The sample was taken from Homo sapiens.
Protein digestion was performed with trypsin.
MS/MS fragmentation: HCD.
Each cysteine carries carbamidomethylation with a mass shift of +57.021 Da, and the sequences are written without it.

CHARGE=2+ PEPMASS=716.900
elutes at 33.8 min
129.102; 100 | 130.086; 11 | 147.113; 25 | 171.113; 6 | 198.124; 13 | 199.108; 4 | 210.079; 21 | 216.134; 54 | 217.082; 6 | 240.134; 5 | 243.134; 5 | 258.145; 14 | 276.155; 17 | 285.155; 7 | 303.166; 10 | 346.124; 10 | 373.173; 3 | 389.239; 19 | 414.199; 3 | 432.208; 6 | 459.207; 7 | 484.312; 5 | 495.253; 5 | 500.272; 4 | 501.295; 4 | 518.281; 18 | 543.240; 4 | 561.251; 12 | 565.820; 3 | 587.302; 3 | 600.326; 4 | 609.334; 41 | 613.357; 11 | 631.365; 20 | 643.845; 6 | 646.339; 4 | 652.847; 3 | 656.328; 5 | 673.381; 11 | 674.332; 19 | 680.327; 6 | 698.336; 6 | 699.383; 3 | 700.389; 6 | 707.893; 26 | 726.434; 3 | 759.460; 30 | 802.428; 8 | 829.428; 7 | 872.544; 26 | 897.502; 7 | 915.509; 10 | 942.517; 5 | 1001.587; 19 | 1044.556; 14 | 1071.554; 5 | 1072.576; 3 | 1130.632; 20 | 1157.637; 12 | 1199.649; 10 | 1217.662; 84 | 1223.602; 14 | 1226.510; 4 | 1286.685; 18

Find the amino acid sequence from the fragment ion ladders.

Charge 2+ and m/z 716.900 put the neutral mass of the precursor at 1431.785 Da.

y ions, from the C-terminus, starting at water plus a proton (19.018):
y1 147.113: +128.095 = K
y2 276.155: +129.042 = E
y3 389.239: +113.084 = L/I
y4 518.281: +129.042 = E
y5 631.365: +113.084 = L/I
y6 759.460: +128.095 = K
y7 872.544: +113.084 = L/I
y8 1001.587: +129.043 = E
y9 1130.632: +129.045 = E
y10 1217.662: +87.030 = S
The gap from the last y ion to the whole peptide (MH+) is 215.13, which corresponds to a gap that fits K + S (order open)

b series, N-terminal end first, starting from the mass of a proton (1.007):
b2 216.134: +215.127 = a gap that fits K + S (order open)
b3 303.166: +87.032 = S
b4 432.208: +129.042 = E
b5 561.251: +129.043 = E
b6 674.332: +113.081 = L/I
b7 802.428: +128.096 = K
b8 915.509: +113.081 = L/I
b9 1044.556: +129.047 = E
b10 1157.637: +113.081 = L/I
b11 1286.685: +129.048 = E
Delta (MH+ - H2O - last b): 128.10 = K

These steps get as far as [215.127 Da]SEELKLELEK, leaving the gaps open. Leu and Ile weigh the same, so both are written L.

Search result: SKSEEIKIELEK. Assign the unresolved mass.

SK weighs 215.127, for the gap of 215.127.
Whole peptide: calculated 1431.782 Da, measured 1431.785.

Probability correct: 99%
Matched peaks:
- 129.102: y1-H2O
- 130.086: y1-NH3
- 147.113: y1
- 198.124: b2-H2O
- 199.108: b2-NH3
- 216.134: b2
- 217.082: SE internal
- 243.134: EI internal
- 258.145: y2-H2O
- 276.155: y2
- 285.155: b3-H2O
- 303.166: b3
- 346.124: SEE internal
- 389.239: y3
- 414.199: b4-H2O
- 432.208: b4
- 459.207: SEEI internal
- 484.312: EIKI internal
- 500.272: y4-H2O
- 501.295: y8(2+)
- 518.281: y4
- 543.240: b5-H2O
- 561.251: b5
- 565.820: y9(2+)
- 600.326: y10-H2O(2+)
- 609.334: y10(2+)
- 613.357: y5-H2O
- 631.365: y5
- 643.845: b11(2+)
- 646.339: a6
- 656.328: b6-H2O
- 673.381: y11(2+)
- 674.332: b6
- 707.893: precursor-H2O(2+)
- 759.460: y6
- 802.428: b7
- 872.544: y7
- 897.502: b8-H2O
- 915.509: b8
- 1001.587: y8
- 1044.556: b9
- 1130.632: y9
- 1157.637: b10
- 1199.649: y10-H2O
- 1217.662: y10
- 1286.685: b11